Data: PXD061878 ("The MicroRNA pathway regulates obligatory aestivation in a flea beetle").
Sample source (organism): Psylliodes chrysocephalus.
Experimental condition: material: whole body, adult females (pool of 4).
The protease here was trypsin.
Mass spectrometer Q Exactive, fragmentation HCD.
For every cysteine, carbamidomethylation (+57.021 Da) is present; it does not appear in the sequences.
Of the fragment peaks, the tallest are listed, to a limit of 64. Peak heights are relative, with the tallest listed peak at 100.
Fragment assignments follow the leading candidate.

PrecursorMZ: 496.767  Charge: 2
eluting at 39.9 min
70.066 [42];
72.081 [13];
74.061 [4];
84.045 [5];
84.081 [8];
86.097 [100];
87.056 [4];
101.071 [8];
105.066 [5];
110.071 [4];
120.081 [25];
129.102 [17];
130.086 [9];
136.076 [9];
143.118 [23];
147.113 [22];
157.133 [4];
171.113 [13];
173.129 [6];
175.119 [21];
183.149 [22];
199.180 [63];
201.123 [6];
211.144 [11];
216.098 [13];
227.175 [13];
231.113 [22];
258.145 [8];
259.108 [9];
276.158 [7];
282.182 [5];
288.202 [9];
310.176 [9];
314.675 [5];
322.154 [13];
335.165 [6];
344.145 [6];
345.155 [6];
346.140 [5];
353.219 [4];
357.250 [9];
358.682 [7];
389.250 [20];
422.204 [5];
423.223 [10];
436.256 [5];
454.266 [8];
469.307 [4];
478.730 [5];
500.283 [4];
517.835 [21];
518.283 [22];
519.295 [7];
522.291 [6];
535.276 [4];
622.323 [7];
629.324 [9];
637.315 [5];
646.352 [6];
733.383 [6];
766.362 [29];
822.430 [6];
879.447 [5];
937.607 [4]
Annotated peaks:
* 147.113 = y1
* 276.158 = y2
* 423.223 = y3
* 522.291 = y4
* 637.315 = y5
* 766.362 = y6
* 879.447 = y7
* 227.175 = b2
* 129.102 = y1-H2O
* 130.086 = y1-NH3
* 258.145 = y2-H2O
* 199.180 = a2
* 344.145 = int EDV
* 72.081 = imm V
* 84.045 = imm E-H2O
* 84.081 = imm K-NH3
* 86.097 = imm L/I
* 120.081 = imm F
Suggested sequence: LIEDVFEK
Estimated probability: 99%
Explained intensity: 44%
Organism: Psylliodes chrysocephalus
Measured neutral mass: 991.519 Da